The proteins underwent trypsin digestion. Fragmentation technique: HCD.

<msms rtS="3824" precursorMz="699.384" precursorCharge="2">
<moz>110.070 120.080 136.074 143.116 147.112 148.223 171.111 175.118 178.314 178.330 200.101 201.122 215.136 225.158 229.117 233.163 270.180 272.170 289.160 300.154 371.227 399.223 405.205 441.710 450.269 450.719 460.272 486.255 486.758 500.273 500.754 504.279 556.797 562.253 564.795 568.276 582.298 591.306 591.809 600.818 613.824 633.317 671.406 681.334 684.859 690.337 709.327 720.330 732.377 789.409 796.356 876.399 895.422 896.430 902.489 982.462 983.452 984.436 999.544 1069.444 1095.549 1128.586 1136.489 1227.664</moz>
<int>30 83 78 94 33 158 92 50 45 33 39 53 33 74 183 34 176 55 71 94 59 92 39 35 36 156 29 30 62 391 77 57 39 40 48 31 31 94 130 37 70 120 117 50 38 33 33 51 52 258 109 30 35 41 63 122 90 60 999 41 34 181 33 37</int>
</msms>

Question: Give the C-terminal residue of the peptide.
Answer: Arginine (R)

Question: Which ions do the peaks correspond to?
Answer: y9 (999.544) | y9^2 (500.273) | y7 (789.409) | int(VE) (229.117) | y10 (1128.586) | b3 (270.180) | y5 (633.317) | a2 (143.116) | b4 (399.223) | b2 (171.111) | y8 (902.489) | a4 (371.227) | y4 (504.279) | int(VT) (201.122) | y6 (732.377) | y1 (175.118) | y10^2 (564.795) | y3 (405.205) | y11 (1227.664)

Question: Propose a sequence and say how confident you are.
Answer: GLVEPLGVEVTER (prob. 0.99)

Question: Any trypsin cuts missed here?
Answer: Missed cleavages: none.

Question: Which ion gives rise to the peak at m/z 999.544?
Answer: m/z 999.544: y9, the last 9 residues (PLGVEVTER), charge 1+.

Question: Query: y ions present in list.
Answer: y1, y3, y4, y5, y6, y7, y8, y9, y10 and y11.

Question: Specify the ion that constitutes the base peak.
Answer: m/z 999.544 represents y9, namely the last 9 residues (PLGVEVTER), charge 1+.